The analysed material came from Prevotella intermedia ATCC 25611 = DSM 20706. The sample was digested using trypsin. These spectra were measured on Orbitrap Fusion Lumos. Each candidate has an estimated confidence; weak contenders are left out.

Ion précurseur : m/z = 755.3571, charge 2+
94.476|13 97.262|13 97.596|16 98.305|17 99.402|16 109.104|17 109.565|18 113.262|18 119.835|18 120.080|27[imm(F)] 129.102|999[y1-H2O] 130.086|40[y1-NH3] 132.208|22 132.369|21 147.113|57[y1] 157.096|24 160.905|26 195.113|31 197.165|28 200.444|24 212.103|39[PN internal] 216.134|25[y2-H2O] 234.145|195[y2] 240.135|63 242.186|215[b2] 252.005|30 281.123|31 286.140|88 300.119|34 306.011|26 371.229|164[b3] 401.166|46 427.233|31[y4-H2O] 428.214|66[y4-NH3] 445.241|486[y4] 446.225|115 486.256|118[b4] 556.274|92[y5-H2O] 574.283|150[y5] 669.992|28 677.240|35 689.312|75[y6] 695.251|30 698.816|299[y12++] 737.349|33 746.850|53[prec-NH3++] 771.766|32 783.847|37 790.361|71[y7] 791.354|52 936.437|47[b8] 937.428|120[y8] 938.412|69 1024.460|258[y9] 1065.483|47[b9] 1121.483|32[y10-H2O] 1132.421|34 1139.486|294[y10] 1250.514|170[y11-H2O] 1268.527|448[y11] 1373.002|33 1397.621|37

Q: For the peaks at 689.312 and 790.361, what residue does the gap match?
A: Taking the difference yields 101.049, in agreement with threonine (T), residue mass 101.048.

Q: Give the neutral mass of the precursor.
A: Neutral mass = 2 × (m/z − 1.00728) = 1508.700 Da.

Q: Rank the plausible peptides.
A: IKEN[+0.9840]SFTDEPNSK
Match confidence: firm